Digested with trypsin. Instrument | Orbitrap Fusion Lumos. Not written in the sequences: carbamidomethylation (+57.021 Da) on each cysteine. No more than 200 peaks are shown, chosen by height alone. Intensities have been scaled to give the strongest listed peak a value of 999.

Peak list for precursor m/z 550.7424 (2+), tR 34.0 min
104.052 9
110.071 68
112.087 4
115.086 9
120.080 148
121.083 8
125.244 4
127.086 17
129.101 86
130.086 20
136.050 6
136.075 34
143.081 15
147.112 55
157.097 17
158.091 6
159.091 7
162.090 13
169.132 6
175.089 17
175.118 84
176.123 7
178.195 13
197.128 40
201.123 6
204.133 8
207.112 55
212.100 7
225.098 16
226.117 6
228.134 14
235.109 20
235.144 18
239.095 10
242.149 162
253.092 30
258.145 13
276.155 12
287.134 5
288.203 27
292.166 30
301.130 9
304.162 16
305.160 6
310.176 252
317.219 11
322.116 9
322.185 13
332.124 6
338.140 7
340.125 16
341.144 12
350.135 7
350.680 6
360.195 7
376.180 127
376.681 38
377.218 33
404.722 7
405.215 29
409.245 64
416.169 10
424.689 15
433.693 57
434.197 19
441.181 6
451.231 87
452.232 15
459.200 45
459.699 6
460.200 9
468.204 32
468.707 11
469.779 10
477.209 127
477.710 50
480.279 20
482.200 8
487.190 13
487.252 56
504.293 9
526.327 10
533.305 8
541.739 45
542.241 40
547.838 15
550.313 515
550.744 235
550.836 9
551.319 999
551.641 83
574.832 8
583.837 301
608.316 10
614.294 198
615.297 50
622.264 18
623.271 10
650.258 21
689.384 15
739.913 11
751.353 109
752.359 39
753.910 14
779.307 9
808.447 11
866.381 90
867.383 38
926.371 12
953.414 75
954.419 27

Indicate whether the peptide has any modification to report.
Modifications to report: none.

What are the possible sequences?
FSDHYFER
Match confidence: very high

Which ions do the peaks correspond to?
imm H 110.071; imm R-NH3 112.087; imm F 120.080; imm F 13C 121.083; imm Y 136.075; y1-NH3 158.091; y1 175.118; y1 13C 176.123; a2 207.112; internal DH-CO 225.098; b2 235.109; internal DH 253.092; y2-NH3 287.134; internal HY 301.130; y2 304.162; internal SDH-H2O 322.116; b3-H2O 332.124; internal SDH 340.125; b3 350.135; y5++ 376.180; y5++ 13C 376.681; y6-H2O++ 424.689; y6++ 433.693; y6++ 13C 434.197; y3 451.231; y3 13C 452.232; a4 459.200; a4 13C 460.200; y7-H2O++ 468.204; y7-H2O++ 13C 468.707; y7++ 477.209; y7++ 13C 477.710; b4 487.190; p-H2O++ 541.739; p-H2O++ 13C 542.241; p++ 550.744; y4 614.294; y4 13C 615.297; a5 622.264; a5 13C 623.271; b5 650.258; y5 751.353; y5 13C 752.359; y6 866.381; y6 13C 867.383; b7 926.371; y7 953.414; y7 13C 954.419